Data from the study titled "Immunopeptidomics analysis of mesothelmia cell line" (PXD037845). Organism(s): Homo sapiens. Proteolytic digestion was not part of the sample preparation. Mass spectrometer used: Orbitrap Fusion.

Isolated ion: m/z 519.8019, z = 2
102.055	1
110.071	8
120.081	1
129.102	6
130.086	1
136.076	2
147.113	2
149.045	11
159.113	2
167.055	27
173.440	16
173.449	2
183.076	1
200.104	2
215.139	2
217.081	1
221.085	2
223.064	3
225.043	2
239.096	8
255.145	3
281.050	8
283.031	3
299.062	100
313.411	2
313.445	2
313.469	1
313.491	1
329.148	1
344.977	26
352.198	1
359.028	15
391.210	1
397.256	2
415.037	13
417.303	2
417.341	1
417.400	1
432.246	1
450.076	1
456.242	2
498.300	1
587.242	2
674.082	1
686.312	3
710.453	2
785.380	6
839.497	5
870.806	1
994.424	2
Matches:
* AQEVLTHLK - very likely, 90%
Cleavages seen: 5 of 8
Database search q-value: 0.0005
Source protein: Exportin-1 (XPO1, O14980)
Taxon: Homo sapiens
Residues the ladder does not order: A1-Q2, V4-L5, H7-L8
Ions assigned: 102.06 -> imm(E), 110.07 -> imm(H), 129.10 -> y1-H2O, 130.09 -> y1-NH3, 147.11 -> y1, 183.08 -> b2-NH3, 200.10 -> b2, 329.15 -> b3, 397.26 -> y3, 498.30 -> y4, 710.45 -> y6, 839.50 -> y7